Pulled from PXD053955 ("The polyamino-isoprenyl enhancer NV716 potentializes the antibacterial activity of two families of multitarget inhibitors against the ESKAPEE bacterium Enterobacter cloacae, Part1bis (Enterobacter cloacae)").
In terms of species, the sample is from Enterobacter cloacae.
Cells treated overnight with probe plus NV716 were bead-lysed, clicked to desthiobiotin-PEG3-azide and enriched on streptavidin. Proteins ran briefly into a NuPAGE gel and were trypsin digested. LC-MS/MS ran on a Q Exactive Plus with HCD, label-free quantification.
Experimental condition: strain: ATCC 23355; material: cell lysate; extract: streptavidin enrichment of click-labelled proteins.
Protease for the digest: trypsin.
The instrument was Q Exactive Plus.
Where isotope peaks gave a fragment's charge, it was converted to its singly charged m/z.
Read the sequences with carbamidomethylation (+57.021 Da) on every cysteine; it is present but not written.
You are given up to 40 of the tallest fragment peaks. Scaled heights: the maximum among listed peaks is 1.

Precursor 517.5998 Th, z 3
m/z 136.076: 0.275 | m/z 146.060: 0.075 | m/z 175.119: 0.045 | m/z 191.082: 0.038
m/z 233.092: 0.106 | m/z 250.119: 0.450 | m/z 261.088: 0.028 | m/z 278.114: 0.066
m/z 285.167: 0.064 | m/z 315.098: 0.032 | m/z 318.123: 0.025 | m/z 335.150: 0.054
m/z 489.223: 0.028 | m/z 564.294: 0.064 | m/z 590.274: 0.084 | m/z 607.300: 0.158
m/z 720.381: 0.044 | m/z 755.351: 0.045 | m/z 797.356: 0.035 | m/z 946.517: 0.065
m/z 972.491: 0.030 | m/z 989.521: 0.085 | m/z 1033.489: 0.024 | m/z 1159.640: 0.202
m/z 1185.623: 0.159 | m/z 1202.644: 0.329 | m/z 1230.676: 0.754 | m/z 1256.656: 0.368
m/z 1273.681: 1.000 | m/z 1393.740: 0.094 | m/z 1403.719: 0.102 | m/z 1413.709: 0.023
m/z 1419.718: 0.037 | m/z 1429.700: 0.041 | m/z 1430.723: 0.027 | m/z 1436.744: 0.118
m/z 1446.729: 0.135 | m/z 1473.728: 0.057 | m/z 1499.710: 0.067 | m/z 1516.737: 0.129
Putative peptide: NYAGRPTALTK(carb)CR, 90%
Precursor error: -0.5 ppm
Matched intensity: 62%
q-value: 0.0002
Precursor neutral mass: 1549.778 Da
Stretches of unproven order: G4-R5, P6-A8, T10-K11
Assigned peaks:
m/z 136.076: 0.275 [Y immonium] | m/z 146.060: 0.075 [unassigned] | m/z 175.119: 0.045 [y1] | m/z 191.082: 0.038 [unassigned]
m/z 233.092: 0.106 [unassigned] | m/z 250.119: 0.450 [a2] | m/z 261.088: 0.028 [b2-NH3] | m/z 278.114: 0.066 [b2]
m/z 285.167: 0.064 [internal AGR] | m/z 315.098: 0.032 [unassigned] | m/z 318.123: 0.025 [y2-NH3] | m/z 335.150: 0.054 [y2]
m/z 489.223: 0.028 [y3-NH3] | m/z 564.294: 0.064 [unassigned] | m/z 590.274: 0.084 [y4-NH3] | m/z 607.300: 0.158 [y4]
m/z 720.381: 0.044 [y5] | m/z 755.351: 0.045 [unassigned] | m/z 797.356: 0.035 [unassigned] | m/z 946.517: 0.065 [unassigned]
m/z 972.491: 0.030 [y8-NH3] | m/z 989.521: 0.085 [y8] | m/z 1033.489: 0.024 [unassigned] | m/z 1159.640: 0.202 [unassigned]
m/z 1185.623: 0.159 [y10-NH3] | m/z 1202.644: 0.329 [y10] | m/z 1230.676: 0.754 [unassigned] | m/z 1256.656: 0.368 [y11-NH3]
m/z 1273.681: 1.000 [y11] | m/z 1393.740: 0.094 [unassigned] | m/z 1403.719: 0.102 [unassigned] | m/z 1413.709: 0.023 [unassigned]
m/z 1419.718: 0.037 [y12-NH3] | m/z 1429.700: 0.041 [unassigned] | m/z 1430.723: 0.027 [unassigned] | m/z 1436.744: 0.118 [y12]
m/z 1446.729: 0.135 [unassigned] | m/z 1473.728: 0.057 [unassigned] | m/z 1499.710: 0.067 [unassigned] | m/z 1516.737: 0.129 [unassigned]